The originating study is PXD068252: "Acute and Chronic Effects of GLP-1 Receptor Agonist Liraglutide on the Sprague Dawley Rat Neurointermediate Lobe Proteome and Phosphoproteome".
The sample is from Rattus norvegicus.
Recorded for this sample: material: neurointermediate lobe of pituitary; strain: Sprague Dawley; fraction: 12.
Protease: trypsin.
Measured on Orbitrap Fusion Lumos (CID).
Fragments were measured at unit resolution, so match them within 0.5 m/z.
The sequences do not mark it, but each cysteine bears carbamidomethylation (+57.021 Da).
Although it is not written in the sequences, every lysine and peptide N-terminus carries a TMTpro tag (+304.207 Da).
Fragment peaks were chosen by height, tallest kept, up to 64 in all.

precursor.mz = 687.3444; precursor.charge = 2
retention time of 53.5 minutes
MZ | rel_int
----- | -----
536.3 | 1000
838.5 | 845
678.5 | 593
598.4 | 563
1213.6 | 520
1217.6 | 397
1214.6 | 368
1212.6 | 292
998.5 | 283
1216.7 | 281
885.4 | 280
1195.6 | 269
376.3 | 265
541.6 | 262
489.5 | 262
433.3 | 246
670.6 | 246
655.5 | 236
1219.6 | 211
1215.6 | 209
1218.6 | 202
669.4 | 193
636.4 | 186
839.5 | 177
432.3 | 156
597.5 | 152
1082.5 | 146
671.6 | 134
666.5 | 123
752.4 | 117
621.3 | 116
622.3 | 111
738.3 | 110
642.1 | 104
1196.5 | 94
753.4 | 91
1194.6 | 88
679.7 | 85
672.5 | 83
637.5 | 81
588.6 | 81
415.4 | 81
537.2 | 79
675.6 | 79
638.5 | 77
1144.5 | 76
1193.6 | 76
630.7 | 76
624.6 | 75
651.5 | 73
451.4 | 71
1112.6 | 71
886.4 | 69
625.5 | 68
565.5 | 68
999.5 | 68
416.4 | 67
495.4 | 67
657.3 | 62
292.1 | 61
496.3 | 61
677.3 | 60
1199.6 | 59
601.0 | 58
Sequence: ALFSDCNSR (near certain)
Mods: only the fixed ones; Calculated mass: 1372.6730 Da; Mass error: +0.9 ppm; Share of listed intensity explained: 37%; Bond coverage: 6 of 8; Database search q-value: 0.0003; Source protein: Solute carrier organic anion transporter family member 1C1 (Slco1c1, Q9EPZ7); Position in protein: 475-483; Taxon: Rattus norvegicus
Explained peaks:
b1 or y3	376.3
b2	489.5
y4	536.3
y4 13C	537.2
b3	636.4
b3 13C	637.5
parent-H2O++	678.5
y6	738.3
b5	838.5
b5 13C	839.5
y7	885.4
y7 13C	886.4
y8	998.5
y8 13C	999.5
b7	1112.6
b8	1199.6